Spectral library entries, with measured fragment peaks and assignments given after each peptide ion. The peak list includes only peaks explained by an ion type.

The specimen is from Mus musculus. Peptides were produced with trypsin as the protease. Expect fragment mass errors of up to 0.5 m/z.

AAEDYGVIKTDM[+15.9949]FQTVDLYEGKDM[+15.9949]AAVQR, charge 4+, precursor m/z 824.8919
mz = 496.4 h = 10 assignment = y(9)²⁺
mz = 550.1 h = 11 assignment = b(5)
mz = 642.6 h = 26 assignment = y(11)²⁺
mz = 688.3 h = 10 assignment = b(7)-H2O
mz = 699.2 h = 35 assignment = y(12)²⁺
mz = 706.3 h = 21 assignment = b(7)
mz = 756.4 h = 36 assignment = y(13)²⁺
mz = 793.3 h = 12 assignment = b(14)²⁺
mz = 856.7 h = 52 assignment = y(15)²⁺
mz = 864.5 h = 60 assignment = y(22)³⁺
mz = 897.7 h = 36 assignment = y(23)³⁺
mz = 920.6 h = 16 assignment = y(16)²⁺
mz = 971.0 h = 78 assignment = y(25)³⁺
mz = 991.4 h = 93 assignment = y(9)
mz = 1046.5 h = 74 assignment = y(27)-H2O³⁺ or y(27)-NH3³⁺
mz = 1052.4 h = 100 assignment = y(27)³⁺
mz = 1067.7 h = 10 assignment = y(18)²⁺
mz = 1175.8 h = 18 assignment = y(20)²⁺
Match confidence: 0.99